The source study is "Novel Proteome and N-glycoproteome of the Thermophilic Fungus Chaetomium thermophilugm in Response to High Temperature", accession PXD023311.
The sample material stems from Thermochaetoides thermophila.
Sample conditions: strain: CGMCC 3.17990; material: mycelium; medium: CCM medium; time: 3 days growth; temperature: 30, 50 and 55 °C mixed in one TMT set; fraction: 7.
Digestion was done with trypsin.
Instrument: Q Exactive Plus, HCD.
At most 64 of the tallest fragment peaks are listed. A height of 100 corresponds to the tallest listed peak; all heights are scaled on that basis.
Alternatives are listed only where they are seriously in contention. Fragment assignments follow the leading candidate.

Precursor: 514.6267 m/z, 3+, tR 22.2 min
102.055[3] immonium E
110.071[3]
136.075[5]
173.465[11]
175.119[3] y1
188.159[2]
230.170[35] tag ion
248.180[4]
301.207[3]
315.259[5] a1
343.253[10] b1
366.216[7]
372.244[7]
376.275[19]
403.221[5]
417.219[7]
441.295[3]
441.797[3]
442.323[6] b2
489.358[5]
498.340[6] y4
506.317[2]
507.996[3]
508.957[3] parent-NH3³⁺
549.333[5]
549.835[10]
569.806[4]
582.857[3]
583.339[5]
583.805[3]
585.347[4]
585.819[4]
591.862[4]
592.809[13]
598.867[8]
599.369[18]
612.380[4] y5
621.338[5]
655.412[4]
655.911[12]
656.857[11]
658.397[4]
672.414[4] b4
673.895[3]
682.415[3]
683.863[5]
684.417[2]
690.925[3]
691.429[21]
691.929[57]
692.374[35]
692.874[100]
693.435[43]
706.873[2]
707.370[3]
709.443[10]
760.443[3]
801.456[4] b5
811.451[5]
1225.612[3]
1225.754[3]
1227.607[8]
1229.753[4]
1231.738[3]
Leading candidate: [+229.1629]-LVTEEENPIIR
Confidence: 0.90
Theoretical neutral mass: 1540.8664 Da
Precursor mass error: -5.2 ppm
Intensity explained: 14%
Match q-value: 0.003
Observed mass: 1540.858 Da
Residues whose order the peaks leave open: T3-E4, P8-I10